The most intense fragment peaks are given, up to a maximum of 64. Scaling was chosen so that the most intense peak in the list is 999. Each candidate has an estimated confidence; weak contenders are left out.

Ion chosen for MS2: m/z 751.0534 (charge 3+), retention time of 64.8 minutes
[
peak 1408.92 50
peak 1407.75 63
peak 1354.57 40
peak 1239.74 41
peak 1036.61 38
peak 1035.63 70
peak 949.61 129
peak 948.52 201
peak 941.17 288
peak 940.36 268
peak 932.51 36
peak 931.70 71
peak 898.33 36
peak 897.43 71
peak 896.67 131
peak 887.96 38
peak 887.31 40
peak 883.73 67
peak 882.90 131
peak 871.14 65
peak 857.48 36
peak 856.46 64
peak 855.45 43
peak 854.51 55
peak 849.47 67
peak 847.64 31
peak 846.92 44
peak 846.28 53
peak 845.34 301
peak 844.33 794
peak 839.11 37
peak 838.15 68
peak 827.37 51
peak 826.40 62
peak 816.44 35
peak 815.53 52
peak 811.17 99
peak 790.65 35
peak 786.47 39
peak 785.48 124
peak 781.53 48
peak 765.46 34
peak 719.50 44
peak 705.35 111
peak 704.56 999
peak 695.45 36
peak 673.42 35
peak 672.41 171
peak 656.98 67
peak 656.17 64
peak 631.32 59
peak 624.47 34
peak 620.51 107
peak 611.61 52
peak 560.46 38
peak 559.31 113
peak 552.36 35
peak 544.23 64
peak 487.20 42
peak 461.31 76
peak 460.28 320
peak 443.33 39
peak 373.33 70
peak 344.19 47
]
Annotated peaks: y14++ 704.56, b8 844.33, y4 460.28, b8 isotope 845.34, y19++ or b19++ 940.36, y6 672.41, y18++ 882.90, b18++ 896.67, y7 785.48, y5 559.31, y12++ 620.51, y16++ 811.17, y4 isotope 461.31, y8 856.46, b5 544.23, y14 1407.75, b8-H2O 826.40, b6 631.32, y17++ 854.51, y14 isotope 1408.92, a3 344.19, b17++ 846.92, b4 487.20, y12 1239.74, y7 isotope 786.47, y5 isotope 560.46, y8 isotope 857.48, y6 isotope 673.42
Assignment: [Acetyl]-TDIDGSNVPAPTNAALIVSPEK
Confidence in the match: 0.99
Alternative assignments: nothing close
Molecular formula: C97H159N25O36
Monoisotopic mass: 2250.1380 Da
Error: +0.2 ppm
Bond coverage: 10 of 21
Protein's organism: Trypanosoma cruzi

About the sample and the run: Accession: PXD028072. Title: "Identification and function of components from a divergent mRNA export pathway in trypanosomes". Species sampled: Trypanosoma cruzi Dm28c. Peptides were produced with trypsin as the protease. Instrument | LTQ Orbitrap XL ETD. Fragment m/z values are accurate only to about 0.5.